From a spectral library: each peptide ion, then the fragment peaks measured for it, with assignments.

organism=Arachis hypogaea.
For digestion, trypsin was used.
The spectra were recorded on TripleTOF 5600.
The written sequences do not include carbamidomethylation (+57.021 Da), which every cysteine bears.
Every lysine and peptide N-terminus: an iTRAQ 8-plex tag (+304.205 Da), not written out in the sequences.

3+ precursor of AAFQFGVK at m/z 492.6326
101.065[6.65]; 103.050[6.87]; 104.048[3.89]; 110.067[6.63]; 129.097[12.12]; 130.079[4.11]
136.070[15.81]; 139.083[5.03]; 141.092[13.17]; 143.096[13.74]; 145.094[9.81]; 145.106[10.27]
147.105[9.89]; 149.113[4.57]; 163.108[6.20]; 175.114[4.57]; 201.177[35.98]; 203.180[16.95]
205.096[4.56] "internal FG"; 205.185[10.06]; 213.106[6.03]; 215.116[6.65]; 219.189[33.40]; 221.188[9.36]
223.198[5.56]; 231.108[6.24]; 233.130[4.35]; 237.120[5.08]; 259.104[4.35]; 276.131[8.08] "internal FQ"
290.155[4.78]; 304.228[7.33]; 305.195[8.92]; 305.209[28.40]; 323.224[4.17]; 348.252[7.45] "a(1)"
362.227[4.55]; 376.246[96.78] "b(1)"; 376.269[6.87]; 388.246[15.09]; 406.257[16.68]; 419.294[16.24] "a(2)"
446.293[4.12]; 447.286[100.00] "b(2)"; 451.299[8.71]; 451.320[57.98] "y(1)"; 519.339[9.86]; 519.358[8.47]
550.379[6.84] "y(2)"; 566.355[15.14] "a(3)"; 594.338[10.67]; 594.354[25.62] "b(3)"; 594.373[9.30]; 607.401[10.51] "y(3)"
607.421[11.69]; 611.384[9.36]; 614.391[6.62]; 632.429[8.23]; 694.417[5.78] "a(4)"; 722.407[19.93] "b(4)"
722.432[15.80]; 722.454[4.34]; 754.479[11.91] "y(4)"; 926.508[5.55] "b(6)"
Confidence: 99%

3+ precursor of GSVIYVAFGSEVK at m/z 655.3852
110.068[15.48]; 136.071[86.77]; 143.093[18.86]; 145.106[18.81]; 147.104[15.83]; 160.086[22.19]
175.115[21.04]; 201.179[62.99]; 203.179[33.20]; 219.186[45.48]; 255.088[24.43]; 259.098[19.36]
274.124[19.79]; 305.205[32.15]; 316.159[11.22]; 323.222[12.34]; 328.152[12.34]; 362.228[11.03] "b(1)"
385.141[12.41]; 388.272[13.54]; 404.279[18.80]; 418.302[26.86]; 434.264[12.05]; 451.316[100.00] "y(1)"
470.239[12.07]; 490.290[12.12]; 491.286[15.49]; 522.356[13.68]; 529.332[11.22]; 531.362[11.36]
538.356[14.28]; 542.310[12.16]; 548.345[24.43] "b(3)"; 550.388[22.25] "y(2)"; 552.373[17.49]; 564.402[16.58]
566.357[13.46]; 585.283[28.76]; 603.382[19.63]; 620.355[15.98]; 661.405[29.44] "b(4)"; 661.438[36.65]
662.419[16.46]; 683.364[14.64]; 689.411[11.07]; 696.404[12.08]; 716.481[12.07]; 720.397[11.36]
748.353[13.21]; 776.475[12.30]; 778.437[20.03]; 782.453[21.46]; 787.401[11.56]; 792.482[16.44]
824.479[26.90] "b(5)"; 824.514[27.88]; 886.494[14.25]; 923.561[11.07] "b(6)"; 955.471[11.19]; 989.561[14.25]
994.612[14.47]; 1307.754[13.43]; 1309.724[23.17]; 1960.986[18.59]
Confidence: 99%

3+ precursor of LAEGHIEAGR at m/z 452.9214
110.066[100.00]; 136.072[19.24]; 141.088[9.70]; 143.097[14.18]; 145.099[23.22]; 147.104[14.10]
153.104[22.22]; 158.090[21.40] "y(1)-NH3"; 159.100[14.05]; 161.106[13.51]; 163.104[17.49]; 167.087[12.32]
175.115[24.30]; 188.144[9.20]; 195.083[24.79]; 201.177[36.74]; 203.177[11.72]; 219.189[16.58]
223.154[13.60]; 243.136[11.44]; 286.153[7.38] "y(3)-NH3"; 303.179[26.61] "y(3)"; 304.229[9.20]; 305.207[23.38]
306.117[5.97]; 323.216[14.11]; 362.237[7.56]; 367.169[5.96]; 370.187[5.82]; 376.240[20.76]
390.301[13.35] "a(1)"; 397.189[7.12]; 414.208[10.45] "y(4)-H2O"; 418.295[48.68] "b(1)"; 432.215[37.82] "y(4)"; 432.235[14.67]
442.219[5.26]; 451.307[19.41]; 461.337[4.81] "a(2)"; 489.319[11.36]; 489.334[13.02] "b(2)"; 489.361[7.13]
508.252[5.22]; 522.356[4.89]; 528.287[5.23] "y(5)-NH3"; 545.308[53.08] "y(5)"; 560.352[4.82]; 590.383[5.38] "a(3)"
593.339[5.83]; 618.381[24.87] "b(3)"; 628.323[10.29]; 628.348[9.12]; 675.390[8.46] "b(4)"; 675.406[10.70]
676.406[12.18]; 682.353[8.87] "y(6)"; 740.407[5.23]; 812.453[10.28] "b(5)"; 812.465[6.54]; 905.607[5.76]
925.481[5.54]; 939.487[4.82]; 1052.579[9.18]; 1356.747[21.55] "parent"
Confidence: 99%